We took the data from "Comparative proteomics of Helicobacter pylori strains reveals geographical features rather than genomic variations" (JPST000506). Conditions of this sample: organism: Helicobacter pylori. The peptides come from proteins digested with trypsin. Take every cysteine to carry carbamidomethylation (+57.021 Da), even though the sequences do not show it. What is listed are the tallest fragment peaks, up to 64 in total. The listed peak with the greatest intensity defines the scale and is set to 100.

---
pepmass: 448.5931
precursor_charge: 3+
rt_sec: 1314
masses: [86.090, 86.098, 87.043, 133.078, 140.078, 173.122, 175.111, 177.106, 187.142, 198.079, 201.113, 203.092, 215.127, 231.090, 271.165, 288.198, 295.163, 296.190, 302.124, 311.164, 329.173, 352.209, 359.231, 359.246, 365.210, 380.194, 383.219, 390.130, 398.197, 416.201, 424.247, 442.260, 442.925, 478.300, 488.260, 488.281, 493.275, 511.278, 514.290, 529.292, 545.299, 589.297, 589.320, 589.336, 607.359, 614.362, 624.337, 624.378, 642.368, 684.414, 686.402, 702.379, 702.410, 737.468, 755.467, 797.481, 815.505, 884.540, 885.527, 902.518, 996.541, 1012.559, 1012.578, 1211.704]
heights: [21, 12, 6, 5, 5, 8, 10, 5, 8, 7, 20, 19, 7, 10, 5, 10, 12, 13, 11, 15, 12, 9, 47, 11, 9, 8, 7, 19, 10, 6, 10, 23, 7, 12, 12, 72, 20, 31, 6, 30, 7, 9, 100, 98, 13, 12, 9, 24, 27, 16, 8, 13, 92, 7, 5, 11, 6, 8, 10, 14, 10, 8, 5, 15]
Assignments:
| m/z | ion |
|---|---|
| 288.198 | y2 +LR |
| 359.246 | y3 +A |
| 488.281 | y4 +E |
| 589.336 | y5 +T |
| 295.163 | y5++ |
| 702.410 | y6 +L |
| 815.505 | y7 +I |
| 902.518 | y8 +S |
| 442.260 | b4 |
| 529.292 | b5 +S |
| 642.368 | b6 +I |
| 755.467 | b7 +L |
| 684.414 | y6-H2O |
| 797.481 | y7-H2O |
| 1012.578 | y9-H2O |
| 296.190 | b3-H2O |
| 424.247 | b4-H2O |
| 511.278 | b5-H2O |
| 624.378 | b6-H2O |
| 737.468 | b7-H2O |
| 442.925 | prec-NH3+++ |
| 86.098 | imm L/I |
Best candidate: LSIQSILTEALR [99%]
Modified residues: none; Cleavages seen: 7 of 11; Observed mass: 1342.757 Da; Stretches of unproven order: L1-Q4, L11-R12